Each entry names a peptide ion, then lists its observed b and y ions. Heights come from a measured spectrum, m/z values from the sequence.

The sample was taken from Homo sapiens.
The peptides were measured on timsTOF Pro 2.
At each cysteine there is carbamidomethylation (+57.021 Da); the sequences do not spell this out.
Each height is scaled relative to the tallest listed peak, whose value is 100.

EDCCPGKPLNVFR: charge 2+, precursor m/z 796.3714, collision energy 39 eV
(405.107, 18%) "b3"
(421.256, 20%) "y3"
(535.299, 23%) "y4"
(565.138, 23%) "b4"
(648.383, 15%) "y5"
(662.191, 28%) "b5"
(719.212, 30%) "b6"
(745.436, 100%) "y6"
(873.531, 23%) "y7"
(930.552, 5%) "y8"
(1027.605, 70%) "y9"
(1187.635, 18%) "y10"

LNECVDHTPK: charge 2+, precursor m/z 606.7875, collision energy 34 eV
(228.134, 20%) "b2"
(244.166, 29%) "y2"
(345.213, 21%) "y3"
(357.177, 38%) "b3"
(482.272, 70%) "y4"
(517.208, 21%) "b4"
(597.299, 60%) "y5"
(616.276, 12%) "b5"
(696.367, 100%) "y6"
(731.303, 27%) "b6"
(856.398, 83%) "y7"
(868.362, 34%) "b7"
(969.409, 40%) "b8"
(985.441, 73%) "y8"
(1066.462, 11%) "b9"
(1099.484, 31%) "y9"

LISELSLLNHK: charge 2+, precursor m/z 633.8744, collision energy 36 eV
(284.172, 25%) "y2"
(314.207, 60%) "b3"
(398.215, 100%) "y3"
(443.250, 52%) "b4"
(511.299, 31%) "y4"
(624.383, 16%) "y5"
(643.366, 31%) "b6"
(711.415, 44%) "y6"
(824.499, 35%) "y7"
(953.541, 32%) "y8"
(1040.573, 27%) "y9"
(1153.658, 19%) "y10"

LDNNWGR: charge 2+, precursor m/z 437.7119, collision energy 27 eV
(232.140, 38%) "y2"
(418.220, 23%) "y3"
(532.263, 58%) "y4"
(646.306, 78%) "y5"
(761.333, 100%) "y6"

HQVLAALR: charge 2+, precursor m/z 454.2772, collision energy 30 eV
(288.203, 65%) "y2"
(430.277, 32%) "y4"
(478.277, 30%) "b4"
(543.361, 100%) "y5"
(549.314, 47%) "b5"
(642.430, 62%) "y6"
(770.488, 47%) "y7"